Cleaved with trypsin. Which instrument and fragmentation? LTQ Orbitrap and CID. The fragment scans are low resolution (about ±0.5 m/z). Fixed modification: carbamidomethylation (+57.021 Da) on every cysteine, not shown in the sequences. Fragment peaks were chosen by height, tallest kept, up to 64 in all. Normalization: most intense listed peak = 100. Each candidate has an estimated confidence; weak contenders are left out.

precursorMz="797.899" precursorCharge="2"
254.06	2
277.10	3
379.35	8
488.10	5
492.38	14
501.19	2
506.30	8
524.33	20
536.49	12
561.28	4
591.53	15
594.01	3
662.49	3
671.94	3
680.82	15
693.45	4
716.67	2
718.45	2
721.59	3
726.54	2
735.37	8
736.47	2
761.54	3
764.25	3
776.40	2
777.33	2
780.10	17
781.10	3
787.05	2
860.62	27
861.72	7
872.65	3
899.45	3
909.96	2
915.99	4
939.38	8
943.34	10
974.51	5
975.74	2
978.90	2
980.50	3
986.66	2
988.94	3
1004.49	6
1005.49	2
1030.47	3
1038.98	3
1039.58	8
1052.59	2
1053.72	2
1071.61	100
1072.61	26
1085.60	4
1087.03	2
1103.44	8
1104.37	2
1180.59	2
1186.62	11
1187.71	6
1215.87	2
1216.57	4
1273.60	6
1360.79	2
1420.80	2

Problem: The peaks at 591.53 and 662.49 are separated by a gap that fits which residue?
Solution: Gap of 70.96 observed, consistent with residue mass 71.04 for alanine (A).

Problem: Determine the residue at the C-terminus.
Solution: It is arginine (R).

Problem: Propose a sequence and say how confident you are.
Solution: YASSDPNPTAVLGFR
Est. probability: 99%

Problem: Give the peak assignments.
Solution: y_3 at 379.35, y_4 at 492.38, b_5-H2O at 506.30, b_5 at 524.33, y_10²⁺ at 536.49, y_5 at 591.53, y_11²⁺ at 594.01, y_6 at 662.49, y_13²⁺ at 680.82, b_7-NH3 at 718.45, b_7 at 735.37, b_7 13C at 736.47, y_8 at 860.62, y_8 13C at 861.72, y_9 at 974.51, b_10 at 1004.49, b_10 13C at 1005.49, y_10-H2O at 1053.72, y_10 at 1071.61, y_10 13C at 1072.61, b_11-H2O at 1085.60, b_11 at 1103.44, b_11 13C at 1104.37, y_11 at 1186.62, y_11 13C at 1187.71, b_12 at 1216.57, y_13 at 1360.79, b_14 at 1420.80

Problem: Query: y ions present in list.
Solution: y3, y4, y5, y6, y8, y9, y10, y11 and y13.

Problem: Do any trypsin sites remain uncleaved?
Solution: Missed sites: 0.